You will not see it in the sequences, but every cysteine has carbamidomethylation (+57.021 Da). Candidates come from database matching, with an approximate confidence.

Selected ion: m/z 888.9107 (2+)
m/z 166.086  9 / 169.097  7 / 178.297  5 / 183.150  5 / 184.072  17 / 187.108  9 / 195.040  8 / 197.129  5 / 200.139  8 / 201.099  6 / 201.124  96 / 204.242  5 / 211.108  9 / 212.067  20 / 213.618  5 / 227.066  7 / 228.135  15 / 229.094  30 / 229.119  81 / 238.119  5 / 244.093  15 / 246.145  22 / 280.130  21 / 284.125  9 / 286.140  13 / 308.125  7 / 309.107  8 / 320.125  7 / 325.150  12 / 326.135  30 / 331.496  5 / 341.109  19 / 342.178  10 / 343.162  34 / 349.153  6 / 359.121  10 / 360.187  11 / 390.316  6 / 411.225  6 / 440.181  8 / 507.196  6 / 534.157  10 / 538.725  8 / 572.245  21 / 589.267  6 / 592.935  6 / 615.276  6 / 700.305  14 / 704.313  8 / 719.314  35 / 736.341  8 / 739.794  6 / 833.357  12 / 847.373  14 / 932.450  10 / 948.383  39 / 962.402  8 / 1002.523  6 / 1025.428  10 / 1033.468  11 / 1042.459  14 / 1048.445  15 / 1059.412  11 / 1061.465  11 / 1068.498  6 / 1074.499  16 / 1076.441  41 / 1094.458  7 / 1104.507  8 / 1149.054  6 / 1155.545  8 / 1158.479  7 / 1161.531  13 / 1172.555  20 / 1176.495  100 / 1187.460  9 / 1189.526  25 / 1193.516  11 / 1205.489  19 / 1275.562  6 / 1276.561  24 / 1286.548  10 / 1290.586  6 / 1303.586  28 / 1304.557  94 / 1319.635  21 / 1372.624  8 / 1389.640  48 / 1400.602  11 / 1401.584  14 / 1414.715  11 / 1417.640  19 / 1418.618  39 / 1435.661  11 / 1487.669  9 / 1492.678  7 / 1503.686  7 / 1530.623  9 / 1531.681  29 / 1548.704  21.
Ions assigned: y2 +NL at 246.145, y3 +N at 360.187, y11 at 1319.635, y14 +GGD at 1548.704, b2 +VE at 229.119, b3 +G at 286.140, b4 +G at 343.162, b10 at 1061.465, b11 +D at 1176.495, b12 +Q at 1304.557, b13 +I at 1417.640, b14 +N at 1531.681, y2-18 at 228.135, y3-18 at 342.178, y10-17 at 1155.545, b2-18 at 211.108, b4-18 at 325.150, b5-18 at 440.181, b11-18 at 1158.479, b12-18 at 1286.548, b13-17 at 1400.602, a2 at 201.124, a10 at 1033.468, a12 at 1276.561, a13 at 1389.640, a14 at 1503.686, internal-EGG at 244.093, internal-GDF at 320.125, internal-EGGD at 359.121
Plausible peptides: {"VEGGDFGNREDQINNL": "high, 99%"}
Mods: none | Molecular formula: C73H113N23O29 | Calculated monoisotopic mass: 1775.8075 Da | Error: -0.3 ppm | Intensity explained: 47% | Bond coverage: 9 of 15 | From protein: Large ribosomal subunit protein uL30 (rpl-7, O01802) | Protein's organism: Caenorhabditis elegans | Measured neutral mass: 1775.807 Da | Order taken from the database: V1-E2, F6-E10, N15-L16

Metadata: The biological source of the sample is Caenorhabditis elegans. Meiotic nuclei isolated from young adults; anti-HA immunoprecipitation of SYP-4::HA, SDS-PAGE, in-gel trypsin or chymotrypsin digestion; nanoLC C18 (HSS T3) coupled to Orbitrap Fusion Lumos, positive mode, data-dependent MS/MS; Mascot search with phospho (STY). Recorded for this sample: strain: syp-4::ha(ie29); gfp::cosa-1(meIs8); genotype: HA-tagged SYP-4, GFP-tagged COSA-1; material: meiotic nuclei from germline; time: young adult (48 hours after L1); medium: peptone-enriched nematode growth medium with E. coli OP50; treatment: bait: anti-HA antibody (SYP-4::HA); extract: anti-HA immunoprecipitation, in-gel digestion. Digestion of the proteins employed chymotrypsin.